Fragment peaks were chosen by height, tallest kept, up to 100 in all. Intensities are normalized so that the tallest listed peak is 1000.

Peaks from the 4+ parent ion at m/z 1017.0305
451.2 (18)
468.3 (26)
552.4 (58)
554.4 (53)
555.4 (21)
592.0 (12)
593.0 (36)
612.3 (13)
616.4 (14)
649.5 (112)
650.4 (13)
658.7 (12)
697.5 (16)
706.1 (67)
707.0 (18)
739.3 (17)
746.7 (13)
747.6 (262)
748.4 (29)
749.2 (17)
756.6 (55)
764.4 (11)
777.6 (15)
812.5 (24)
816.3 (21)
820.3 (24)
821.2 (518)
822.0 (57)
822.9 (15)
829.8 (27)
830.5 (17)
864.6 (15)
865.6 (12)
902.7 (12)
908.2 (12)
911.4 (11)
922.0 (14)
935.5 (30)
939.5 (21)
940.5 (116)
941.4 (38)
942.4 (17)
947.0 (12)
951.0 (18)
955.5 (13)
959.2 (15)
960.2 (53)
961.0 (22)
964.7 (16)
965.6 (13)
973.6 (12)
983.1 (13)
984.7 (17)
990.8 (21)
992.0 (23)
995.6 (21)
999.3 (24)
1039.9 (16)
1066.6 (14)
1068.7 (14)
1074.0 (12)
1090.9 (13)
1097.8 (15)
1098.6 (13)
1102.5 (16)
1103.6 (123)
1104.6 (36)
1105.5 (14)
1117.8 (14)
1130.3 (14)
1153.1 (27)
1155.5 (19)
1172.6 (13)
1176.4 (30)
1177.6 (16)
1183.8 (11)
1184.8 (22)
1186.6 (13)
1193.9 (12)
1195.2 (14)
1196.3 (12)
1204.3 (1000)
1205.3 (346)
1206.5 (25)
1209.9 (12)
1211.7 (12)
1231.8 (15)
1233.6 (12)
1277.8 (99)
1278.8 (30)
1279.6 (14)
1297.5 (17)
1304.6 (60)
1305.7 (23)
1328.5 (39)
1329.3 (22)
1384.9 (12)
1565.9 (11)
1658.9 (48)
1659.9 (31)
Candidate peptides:
  [+304.2071]-LGSNTYPFLLTFPDYLPC[+57.0215]SVMLQPAPQDSGK[+304.2071] | 99%
Elemental formula: C174[13C]14H288N38[15N]4O53S2
Theoretical neutral mass: 4064.0924 Da
Precursor mass error: +0.1 ppm
Cleavages seen: 9 of 30
Protein match: S-arrestin (SAG, P10523)
Peak labels: y6 = 935.5, y6^2+ = 468.3, y8 = 1103.6, y8^2+ = 552.4, y15^2+ = 960.2, y19^2+ = 1204.3, y20^2+ = 1277.8, y21^2+ = 1328.5, b6 = 940.5, b8 = 1184.8, b9^2+ = 649.5, b12 = 1658.9, b11-H2O^2+ = 747.6, b12-H2O^2+ or y5-NH3 = 821.2, b6 isotope = 941.4, y8 isotope = 1104.6, b12 isotope = 1659.9

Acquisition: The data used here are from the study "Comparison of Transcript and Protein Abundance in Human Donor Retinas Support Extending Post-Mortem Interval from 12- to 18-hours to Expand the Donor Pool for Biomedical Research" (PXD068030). Organism of origin: Homo sapiens. Sample details: material: retina (macular punch inferior to fovea); mixed in multiplex: post-mortem interval 12 h and 18 h, 7 donors; fraction: high pH fraction 35% acetonitrile. The protease here was trypsin. Acquisition: CID on Orbitrap Eclipse. Fragment m/z values are accurate only to about 0.5.